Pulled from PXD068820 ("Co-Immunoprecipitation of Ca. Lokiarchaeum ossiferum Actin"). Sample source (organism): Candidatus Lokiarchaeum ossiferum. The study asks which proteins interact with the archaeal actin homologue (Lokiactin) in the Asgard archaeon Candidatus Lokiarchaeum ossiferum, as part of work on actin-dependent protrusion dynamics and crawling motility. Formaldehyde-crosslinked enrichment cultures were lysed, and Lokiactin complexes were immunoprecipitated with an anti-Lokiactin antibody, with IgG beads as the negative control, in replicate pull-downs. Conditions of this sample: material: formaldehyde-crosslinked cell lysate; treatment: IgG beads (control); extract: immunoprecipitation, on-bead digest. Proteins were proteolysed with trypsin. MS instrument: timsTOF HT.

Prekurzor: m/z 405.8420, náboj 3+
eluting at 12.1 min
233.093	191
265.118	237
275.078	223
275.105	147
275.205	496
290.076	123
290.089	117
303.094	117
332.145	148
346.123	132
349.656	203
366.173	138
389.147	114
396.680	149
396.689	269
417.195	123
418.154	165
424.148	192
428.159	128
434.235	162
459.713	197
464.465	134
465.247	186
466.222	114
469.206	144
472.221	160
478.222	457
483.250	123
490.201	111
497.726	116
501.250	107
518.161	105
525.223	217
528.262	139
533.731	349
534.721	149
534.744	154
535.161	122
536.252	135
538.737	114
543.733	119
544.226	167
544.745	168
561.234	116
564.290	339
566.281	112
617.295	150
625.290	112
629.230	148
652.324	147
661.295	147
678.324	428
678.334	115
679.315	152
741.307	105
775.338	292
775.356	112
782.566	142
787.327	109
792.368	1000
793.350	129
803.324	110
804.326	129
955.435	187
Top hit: MEYNNC(+57.02)EKK
Est. probability: 99%
Precursor mass error: -1.5 ppm; Bonds covered: 5 of 8; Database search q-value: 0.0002; From protein: FAD-binding PCMH-type domain-containing protein (NEF87_004856, A0ABY6I174); Protein positions: 1-9; Taxon: Candidatus Lokiarchaeum; Stretches of unproven order: M1-E2, C6-E7
Peaks accounted for:
233.093	191 (a2)
265.118	237 (n/a)
275.078	223 (n/a)
275.105	147 (n/a)
275.205	496 (y2)
290.076	123 (n/a)
290.089	117 (n/a)
303.094	117 (n/a)
332.145	148 (n/a)
346.123	132 (n/a)
349.656	203 (n/a)
366.173	138 (n/a)
389.147	114 (n/a)
396.680	149 (n/a)
396.689	269 (y6++)
417.195	123 (n/a)
418.154	165 (n/a)
424.148	192 (b3)
428.159	128 (n/a)
434.235	162 (n/a)
459.713	197 (n/a)
464.465	134 (n/a)
465.247	186 (n/a)
466.222	114 (n/a)
469.206	144 (y7-H2O++)
472.221	160 (n/a)
478.222	457 (y7++)
483.250	123 (n/a)
490.201	111 (n/a)
497.726	116 (n/a)
501.250	107 (n/a)
518.161	105 (n/a)
525.223	217 (n/a)
528.262	139 (n/a)
533.731	349 (y8-H2O++)
534.721	149 (n/a)
534.744	154 (n/a)
535.161	122 (n/a)
536.252	135 (n/a)
538.737	114 (n/a)
543.733	119 (n/a)
544.226	167 (n/a)
544.745	168 (n/a)
561.234	116 (n/a)
564.290	339 (y4)
566.281	112 (n/a)
617.295	150 (n/a)
625.290	112 (n/a)
629.230	148 (n/a)
652.324	147 (n/a)
661.295	147 (y5-NH3)
678.324	428 (y5)
678.334	115 (n/a)
679.315	152 (n/a)
741.307	105 (n/a)
775.338	292 (y6-NH3)
775.356	112 (n/a)
782.566	142 (n/a)
787.327	109 (n/a)
792.368	1000 (y6)
793.350	129 (n/a)
803.324	110 (n/a)
804.326	129 (n/a)
955.435	187 (y7)